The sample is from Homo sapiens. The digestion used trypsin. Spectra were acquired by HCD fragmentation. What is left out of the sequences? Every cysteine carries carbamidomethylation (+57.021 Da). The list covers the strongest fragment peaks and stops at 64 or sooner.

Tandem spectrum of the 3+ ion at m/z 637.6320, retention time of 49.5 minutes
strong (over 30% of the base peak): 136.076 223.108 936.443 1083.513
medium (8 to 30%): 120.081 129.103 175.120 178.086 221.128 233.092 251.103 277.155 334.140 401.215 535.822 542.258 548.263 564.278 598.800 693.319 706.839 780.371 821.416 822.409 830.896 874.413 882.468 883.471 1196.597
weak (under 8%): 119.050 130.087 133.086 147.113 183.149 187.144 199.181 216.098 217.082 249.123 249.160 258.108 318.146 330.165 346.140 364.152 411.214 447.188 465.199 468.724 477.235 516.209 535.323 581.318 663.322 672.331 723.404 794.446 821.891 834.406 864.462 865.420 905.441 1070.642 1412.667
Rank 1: YSTFSEIFN(deam)KEYPER
Estimated confidence: secure
PTMs: deamidation on N9
Monoisotopic mass: 1909.8734 Da
Precursor mass error: +0.4 ppm
Bond coverage: 13 of 14
Protein: Transketolase-like protein 1 (TKTL1, P51854)
Taxon: Homo sapiens
Neutral mass: 1909.874 Da
Identified fragments: immonium F = 120.081 | immonium Y = 136.076 | y1 = 175.120 | internal-SE = 217.082 | internal-TF-CO = 221.128 | a2 = 223.108 | b2-H2O = 233.092 | internal-TF = 249.123 | b2 = 251.103 | internal-SEI = 330.165 | b3-H2O = 334.140 | internal-FSE-H2O = 346.140 | internal-FSE = 364.152 | y3 = 401.215 | y6++ = 411.214 | internal-TFSE = 465.199 | y7++ = 468.724 | internal-FSEI = 477.235 | y8++ = 542.258 | y4 = 564.278 | y9++ = 598.800 | y10++ = 663.322 | y5 = 693.319 | y11++ = 706.839 | y12++ = 780.371 | y6 = 821.416 | y13-H2O++ = 821.891 | y13++ = 830.896 | y14++ = 874.413 | y7 = 936.443 | y8 = 1083.513 | y9 = 1196.597 | y11 = 1412.667